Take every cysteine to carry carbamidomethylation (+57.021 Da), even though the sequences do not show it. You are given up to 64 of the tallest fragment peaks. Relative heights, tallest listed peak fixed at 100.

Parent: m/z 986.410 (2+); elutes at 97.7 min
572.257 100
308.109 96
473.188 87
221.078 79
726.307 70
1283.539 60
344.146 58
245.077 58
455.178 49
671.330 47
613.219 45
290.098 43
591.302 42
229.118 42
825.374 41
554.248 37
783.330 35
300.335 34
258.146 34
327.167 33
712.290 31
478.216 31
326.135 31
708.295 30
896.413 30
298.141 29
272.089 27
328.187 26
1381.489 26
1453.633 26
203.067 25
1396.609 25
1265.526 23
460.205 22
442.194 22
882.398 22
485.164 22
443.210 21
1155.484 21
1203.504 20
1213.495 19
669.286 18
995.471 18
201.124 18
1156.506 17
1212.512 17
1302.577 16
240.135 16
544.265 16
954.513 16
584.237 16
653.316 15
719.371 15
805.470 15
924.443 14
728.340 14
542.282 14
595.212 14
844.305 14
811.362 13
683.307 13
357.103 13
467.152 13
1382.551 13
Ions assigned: y2 +SD = 221.078, y3 +S = 308.109, y5 +GL = 478.216, y6 +I = 591.302, b2 +ED = 245.077, b3 +V = 344.146, b4 +E = 473.188, b5 +V = 572.257, b6 +V = 671.330, b7 +G = 728.340, y2-H2O = 203.067, y3-H2O = 290.098, y5-H2O = 460.205, y14-H3PO4 = 1203.504, y15-H3PO4 = 1302.577, y15-H2O = 1382.551, b3-H2O = 326.135, b4-H2O = 455.178, b5-H2O = 554.248, b6-H2O = 653.316, b12-H3PO4 = 1155.484, b13-H3PO4 = 1212.512, b14-H3PO4 = 1283.539, b15-H3PO4 = 1396.609, b16-H3PO4 = 1453.633, a5 = 544.265, internal LS = 201.124, internal VE = 229.118, internal GLS-H2O = 240.135, internal GLS = 258.146, internal VEV = 328.187
Rank 1: EDVEVVGGS[Phospho]DGEGAIGLSSD
P(correct): 0.99
Modifications: phosphorylation on S9; Chemical formula: C76H123N20O39P; Monoisotopic mass: 1970.7994 Da; Explained intensity: 60%; Bond coverage: 10 of 19; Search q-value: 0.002; Taxon: Homo sapiens

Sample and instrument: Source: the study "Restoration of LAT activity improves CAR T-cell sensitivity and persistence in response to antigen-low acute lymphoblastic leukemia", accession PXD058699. The sample was taken from Homo sapiens. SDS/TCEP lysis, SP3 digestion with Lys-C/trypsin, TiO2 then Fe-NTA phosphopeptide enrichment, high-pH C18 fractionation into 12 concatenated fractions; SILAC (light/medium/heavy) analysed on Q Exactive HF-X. Digestion: trypsin. The instrument was Q Exactive HF-X, and the fragmentation method was HCD.